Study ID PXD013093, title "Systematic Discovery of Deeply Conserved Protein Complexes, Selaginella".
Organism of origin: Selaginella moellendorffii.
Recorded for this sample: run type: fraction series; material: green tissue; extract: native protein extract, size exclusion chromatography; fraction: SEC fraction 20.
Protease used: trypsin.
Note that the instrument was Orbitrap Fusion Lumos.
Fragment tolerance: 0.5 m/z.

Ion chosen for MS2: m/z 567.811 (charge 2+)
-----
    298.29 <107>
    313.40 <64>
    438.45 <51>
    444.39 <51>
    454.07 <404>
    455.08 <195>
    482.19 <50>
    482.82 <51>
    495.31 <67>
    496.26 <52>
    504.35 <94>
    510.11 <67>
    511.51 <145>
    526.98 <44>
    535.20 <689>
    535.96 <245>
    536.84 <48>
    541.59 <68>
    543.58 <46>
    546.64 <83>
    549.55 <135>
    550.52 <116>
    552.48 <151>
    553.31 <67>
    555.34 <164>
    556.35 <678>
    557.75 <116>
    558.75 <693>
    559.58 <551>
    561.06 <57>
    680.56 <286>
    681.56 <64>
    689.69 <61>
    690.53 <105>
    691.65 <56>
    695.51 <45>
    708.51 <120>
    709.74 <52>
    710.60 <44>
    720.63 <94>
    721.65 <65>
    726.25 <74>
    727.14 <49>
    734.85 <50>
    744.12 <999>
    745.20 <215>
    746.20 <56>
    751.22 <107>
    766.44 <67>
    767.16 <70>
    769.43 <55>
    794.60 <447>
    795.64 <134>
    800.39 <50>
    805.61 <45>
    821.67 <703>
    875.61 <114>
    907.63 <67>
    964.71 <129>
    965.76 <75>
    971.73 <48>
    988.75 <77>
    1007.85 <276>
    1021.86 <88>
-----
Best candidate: LGGLNGAYEIK 99%
Bond coverage: 8 of 10
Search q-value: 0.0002
Residues whose order the peaks leave open: G6-A7, Y8-E9
Fragment annotation:
558.75  precursor-H2O^2+
794.60  y7
680.56  y6
552.48  y4
511.51  y10^2+
795.64  y7 13C
964.71  y9
875.61  b9
988.75  b10
965.76  y9 13C
907.63  y8
553.31  y4 13C
681.56  y6 13C
313.40  a4
438.45  b5-NH3
971.73  b10-NH3